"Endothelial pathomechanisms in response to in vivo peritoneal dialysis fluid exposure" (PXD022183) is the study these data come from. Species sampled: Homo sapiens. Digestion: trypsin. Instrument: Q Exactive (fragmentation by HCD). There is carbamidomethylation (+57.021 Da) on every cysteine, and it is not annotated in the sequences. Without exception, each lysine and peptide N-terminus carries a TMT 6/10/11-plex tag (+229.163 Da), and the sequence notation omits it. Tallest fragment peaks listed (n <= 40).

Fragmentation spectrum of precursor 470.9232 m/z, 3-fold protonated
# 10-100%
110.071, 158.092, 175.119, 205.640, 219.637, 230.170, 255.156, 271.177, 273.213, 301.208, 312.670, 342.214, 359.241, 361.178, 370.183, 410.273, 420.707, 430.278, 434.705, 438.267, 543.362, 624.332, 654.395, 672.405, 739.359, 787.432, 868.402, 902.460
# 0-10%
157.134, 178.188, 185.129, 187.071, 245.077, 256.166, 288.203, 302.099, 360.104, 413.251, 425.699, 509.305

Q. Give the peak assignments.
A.
* 175.12 = y1 +R
* 288.20 = y2 +L
* 359.24 = y3 +A
* 430.28 = y4 +A
* 543.36 = y5 +L
* 672.41 = y6 +E
* 787.43 = y7 +D
* 902.46 = y8 +D
* 301.21 = b1 +A
* 438.27 = b2 +H
* 219.64 = b2++
* 509.31 = b3 +A
* 255.16 = b3++
* 624.33 = b4 +D
* 312.67 = b4++
* 739.36 = b5 +D
* 370.18 = b5++
* 868.40 = b6 +E
* 434.71 = b6++
* 158.09 = y1-NH3
* 271.18 = y2-NH3
* 342.21 = y3-NH3
* 413.25 = y4-NH3
* 654.40 = y6-H2O
* 361.18 = b5-H2O++
* 425.70 = b6-H2O++
* 273.21 = a1
* 410.27 = a2
* 157.13 = int(LA-CO)
* 185.13 = int(LA)
* 187.07 = int(AD)
* 245.08 = int(DE)
* 256.17 = int(LAA)
* 302.10 = int(ADD)
* 360.10 = int(DDE)
* 110.07 = imm(H)
* 230.17 = whole tag

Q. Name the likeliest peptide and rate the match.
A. AHADDELAALR
Assignment confidence: almost certain
Other contenders: none found

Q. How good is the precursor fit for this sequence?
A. Since the calculated m/z is 470.9228, the error works out to +0.8 ppm.

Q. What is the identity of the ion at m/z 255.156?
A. m/z 255.156 represents b3++, namely the first 3 residues (AHA), charge 2+.